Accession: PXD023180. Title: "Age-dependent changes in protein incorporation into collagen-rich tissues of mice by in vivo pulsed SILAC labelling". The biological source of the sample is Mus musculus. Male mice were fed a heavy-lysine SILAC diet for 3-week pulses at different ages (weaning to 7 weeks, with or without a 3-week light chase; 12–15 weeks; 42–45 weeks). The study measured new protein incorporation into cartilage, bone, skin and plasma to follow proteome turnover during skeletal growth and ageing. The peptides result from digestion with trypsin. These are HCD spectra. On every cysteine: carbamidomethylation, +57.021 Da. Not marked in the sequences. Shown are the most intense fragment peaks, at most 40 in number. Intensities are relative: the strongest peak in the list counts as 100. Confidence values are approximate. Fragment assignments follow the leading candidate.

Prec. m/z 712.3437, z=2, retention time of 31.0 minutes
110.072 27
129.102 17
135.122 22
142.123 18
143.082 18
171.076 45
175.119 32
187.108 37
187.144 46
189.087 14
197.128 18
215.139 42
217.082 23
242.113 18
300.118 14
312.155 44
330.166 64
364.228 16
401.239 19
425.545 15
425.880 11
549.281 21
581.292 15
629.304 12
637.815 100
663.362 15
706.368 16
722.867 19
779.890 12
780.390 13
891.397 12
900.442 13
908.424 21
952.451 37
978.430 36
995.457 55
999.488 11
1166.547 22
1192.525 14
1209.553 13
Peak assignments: 175.119 y1, 549.281 y4, 706.368 y5, 908.424 y7, 995.457 y8, 1209.553 y10, 215.139 b2, 330.166 b3, 891.397 y7-NH3, 978.430 y8-NH3, 1192.525 y10-NH3, 197.128 b2-H2O, 312.155 b3-H2O, 187.144 a2, 187.108 int VS, 189.087 int TD-CO, 217.082 int TD
First choice: ITDVSSDR[Deamidated]CTIR
Confidence: 90%
Monoisotopic mass: 1422.6773 Da | Precursor error: -3.1 ppm | Matched intensity: 50% | Bonds covered: 7 of 11 | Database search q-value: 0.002 | Source protein: Titin (Ttn, A2ASS6) | Position in protein: 20094-20105 | Protein's organism: Mus musculus | Order taken from the database: I1-T2, S6-D7, C9-I11